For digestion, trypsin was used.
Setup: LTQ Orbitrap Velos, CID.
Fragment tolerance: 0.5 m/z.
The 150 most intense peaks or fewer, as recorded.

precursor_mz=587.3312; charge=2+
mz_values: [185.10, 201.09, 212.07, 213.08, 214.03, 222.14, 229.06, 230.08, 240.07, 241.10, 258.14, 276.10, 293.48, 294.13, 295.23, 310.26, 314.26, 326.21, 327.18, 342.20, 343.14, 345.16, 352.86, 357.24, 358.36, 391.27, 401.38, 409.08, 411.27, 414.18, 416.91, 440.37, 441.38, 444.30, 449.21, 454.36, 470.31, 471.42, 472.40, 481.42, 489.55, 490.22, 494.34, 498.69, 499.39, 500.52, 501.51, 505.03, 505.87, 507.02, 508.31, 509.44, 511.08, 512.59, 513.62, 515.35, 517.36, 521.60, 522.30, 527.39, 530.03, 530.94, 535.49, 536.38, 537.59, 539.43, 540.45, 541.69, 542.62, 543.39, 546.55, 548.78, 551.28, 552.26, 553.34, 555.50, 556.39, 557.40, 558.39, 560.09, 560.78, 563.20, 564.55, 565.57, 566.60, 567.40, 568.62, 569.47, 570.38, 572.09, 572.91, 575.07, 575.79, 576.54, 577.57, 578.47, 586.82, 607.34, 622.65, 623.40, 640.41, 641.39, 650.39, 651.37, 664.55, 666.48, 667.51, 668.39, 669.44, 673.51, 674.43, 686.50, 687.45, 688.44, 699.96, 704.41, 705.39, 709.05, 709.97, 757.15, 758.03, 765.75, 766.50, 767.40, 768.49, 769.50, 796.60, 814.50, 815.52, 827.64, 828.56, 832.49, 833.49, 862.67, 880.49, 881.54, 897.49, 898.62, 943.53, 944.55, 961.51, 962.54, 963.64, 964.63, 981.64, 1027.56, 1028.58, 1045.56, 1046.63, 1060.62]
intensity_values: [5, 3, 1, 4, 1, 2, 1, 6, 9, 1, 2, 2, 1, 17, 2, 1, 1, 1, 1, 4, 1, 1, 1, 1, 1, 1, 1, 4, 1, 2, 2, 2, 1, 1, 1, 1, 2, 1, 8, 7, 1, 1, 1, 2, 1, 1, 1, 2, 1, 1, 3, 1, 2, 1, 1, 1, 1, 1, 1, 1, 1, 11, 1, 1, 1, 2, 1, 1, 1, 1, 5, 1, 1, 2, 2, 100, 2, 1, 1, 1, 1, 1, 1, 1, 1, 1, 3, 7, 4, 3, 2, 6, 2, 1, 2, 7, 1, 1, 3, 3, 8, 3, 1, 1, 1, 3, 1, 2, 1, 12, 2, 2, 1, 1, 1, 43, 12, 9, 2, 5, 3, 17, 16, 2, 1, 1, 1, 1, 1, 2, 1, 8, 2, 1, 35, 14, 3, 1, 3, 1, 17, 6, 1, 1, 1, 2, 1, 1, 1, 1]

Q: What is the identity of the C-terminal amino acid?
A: Lysine, K.

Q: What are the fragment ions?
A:
a2 185.10
b2 213.08
y2 294.13
b3 342.20
y3 409.08
y7^2 416.91
b4 470.31
b4 M+1 471.42
y8-H2O^2 472.40
y8^2 481.42
y4 508.31
y4 M+1 509.44
y9^2 530.94
p-H2O^2 578.47
b6 666.48
b6 M+1 667.51
y6 704.41
y6 M+1 705.39
y7 832.49
y7 M+1 833.49
b8 880.49
b8 M+1 881.54
y8-H2O 943.53
y8-H2O M+1 944.55
y8 961.51
y8 M+1 962.54

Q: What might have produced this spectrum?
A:
1) IVEKPVVDM(+15.99)K: confident

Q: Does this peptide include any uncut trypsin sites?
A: No missed cleavages.

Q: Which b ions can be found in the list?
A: b2, b3, b4, b6 and b8.

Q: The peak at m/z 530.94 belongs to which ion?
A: The annotation at m/z 530.94 is y9^2, which stands for the last 9 residues (VEKPVVDMK), charge 2+.

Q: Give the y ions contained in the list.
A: y2, y3, y4, y6, y7, y8 and y9.